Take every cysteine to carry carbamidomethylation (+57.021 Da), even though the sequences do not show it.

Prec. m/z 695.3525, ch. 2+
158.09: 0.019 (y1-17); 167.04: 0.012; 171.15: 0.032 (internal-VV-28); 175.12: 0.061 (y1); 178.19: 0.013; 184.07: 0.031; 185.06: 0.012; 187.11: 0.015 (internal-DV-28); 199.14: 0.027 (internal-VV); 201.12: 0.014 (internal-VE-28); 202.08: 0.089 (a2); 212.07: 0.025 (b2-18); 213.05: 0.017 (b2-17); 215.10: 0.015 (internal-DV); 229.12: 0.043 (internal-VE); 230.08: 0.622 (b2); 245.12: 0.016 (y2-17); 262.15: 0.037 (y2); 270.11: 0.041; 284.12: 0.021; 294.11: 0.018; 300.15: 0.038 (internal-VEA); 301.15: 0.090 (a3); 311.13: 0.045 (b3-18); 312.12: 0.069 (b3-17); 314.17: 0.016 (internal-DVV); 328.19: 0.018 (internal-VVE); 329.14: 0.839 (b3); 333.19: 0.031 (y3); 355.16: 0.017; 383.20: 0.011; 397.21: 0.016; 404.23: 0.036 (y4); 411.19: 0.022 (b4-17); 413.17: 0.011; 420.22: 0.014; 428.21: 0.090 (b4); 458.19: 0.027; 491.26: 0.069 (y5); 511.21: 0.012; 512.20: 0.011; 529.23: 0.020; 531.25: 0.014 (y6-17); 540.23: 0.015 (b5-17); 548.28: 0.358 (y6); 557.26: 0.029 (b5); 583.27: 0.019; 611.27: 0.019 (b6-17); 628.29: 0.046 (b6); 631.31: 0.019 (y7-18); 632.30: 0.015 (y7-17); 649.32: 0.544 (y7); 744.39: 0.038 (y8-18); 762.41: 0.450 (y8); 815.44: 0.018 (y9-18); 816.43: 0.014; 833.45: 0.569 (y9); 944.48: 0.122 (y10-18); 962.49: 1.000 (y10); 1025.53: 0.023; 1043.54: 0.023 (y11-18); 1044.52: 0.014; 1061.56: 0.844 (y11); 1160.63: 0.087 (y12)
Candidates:
- NDVVEALTGSAASR - 0.99
Modifications: none | Elemental formula: C56H96N18O23 | Precursor mass error: +0.6 ppm | Intensity explained: 95% | Bond coverage: 12 of 13 | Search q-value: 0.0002

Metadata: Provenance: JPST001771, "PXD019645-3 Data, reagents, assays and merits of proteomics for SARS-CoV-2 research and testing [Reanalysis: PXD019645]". Sample details: material: cells. Proteins were cut into peptides with trypsin. Instrument for these spectra: Orbitrap Fusion Lumos.